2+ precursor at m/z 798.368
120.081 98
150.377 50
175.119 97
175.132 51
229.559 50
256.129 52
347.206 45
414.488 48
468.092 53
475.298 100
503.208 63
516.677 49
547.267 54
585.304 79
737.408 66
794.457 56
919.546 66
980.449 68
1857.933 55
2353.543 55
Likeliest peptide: unidentified
Measured neutral mass: 1594.721 Da

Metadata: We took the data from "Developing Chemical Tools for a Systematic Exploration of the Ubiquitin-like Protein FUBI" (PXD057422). Organism of origin: Homo sapiens. The sample: strain: HEK293T; material: cell lysate pulldown; extract: neutravidin affinity pulldown. Peptides were generated by digestion with trypsin. Acquired on Orbitrap Exploris 480. These are deconvoluted peaks, so an ion of higher charge, the precursor included, can appear at its 1+ m/z.